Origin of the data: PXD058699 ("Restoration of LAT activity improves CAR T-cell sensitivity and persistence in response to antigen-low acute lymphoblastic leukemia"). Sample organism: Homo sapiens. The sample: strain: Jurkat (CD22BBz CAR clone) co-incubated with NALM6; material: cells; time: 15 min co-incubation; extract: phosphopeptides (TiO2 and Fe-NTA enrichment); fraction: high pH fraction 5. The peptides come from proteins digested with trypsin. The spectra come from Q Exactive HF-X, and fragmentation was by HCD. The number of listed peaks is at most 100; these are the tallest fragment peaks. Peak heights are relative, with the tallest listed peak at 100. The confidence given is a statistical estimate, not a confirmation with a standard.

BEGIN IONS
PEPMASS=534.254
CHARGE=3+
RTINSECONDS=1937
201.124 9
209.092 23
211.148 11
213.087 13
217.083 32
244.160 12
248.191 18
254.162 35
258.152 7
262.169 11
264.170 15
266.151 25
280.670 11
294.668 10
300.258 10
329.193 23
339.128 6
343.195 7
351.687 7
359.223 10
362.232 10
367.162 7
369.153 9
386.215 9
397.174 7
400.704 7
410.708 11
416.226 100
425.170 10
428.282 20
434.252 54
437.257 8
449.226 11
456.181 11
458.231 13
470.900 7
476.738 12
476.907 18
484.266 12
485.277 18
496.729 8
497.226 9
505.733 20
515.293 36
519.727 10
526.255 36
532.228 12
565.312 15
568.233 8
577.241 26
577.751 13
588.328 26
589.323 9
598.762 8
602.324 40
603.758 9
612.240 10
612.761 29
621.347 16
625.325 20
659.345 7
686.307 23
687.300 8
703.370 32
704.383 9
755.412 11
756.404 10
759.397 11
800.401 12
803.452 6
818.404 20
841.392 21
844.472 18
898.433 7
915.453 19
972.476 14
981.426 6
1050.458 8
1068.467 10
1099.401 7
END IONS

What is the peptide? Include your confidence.
RPPT[+79.9663]PGPDTSVSGPR
Certainty: 0.99
Not ruled out: none found

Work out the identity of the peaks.
213.087 is int PD; 217.083 is int DT; 254.162 is b2; 258.152 is y5^2; 294.668 is b6-H3PO4^2; 329.193 is y3; 343.195 is b7-H3PO4^2; 367.162 is int PGPD; 400.704 is b8-H3PO4^2; 416.226 is y4; 434.252 is b4-H3PO4; 449.226 is y9-H2O^2; 458.231 is y9^2; 515.293 is y5; 526.255 is y11-H2O^2; 532.228 is b4; 588.328 is b6-H3PO4; 602.324 is y6; 686.307 is b6; 703.370 is y7; 800.401 is b8-H3PO4; 818.404 is y8; 898.433 is y9-NH3; 915.453 is y9; 972.476 is y10; 981.426 is b9-H2O

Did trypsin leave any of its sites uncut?
No.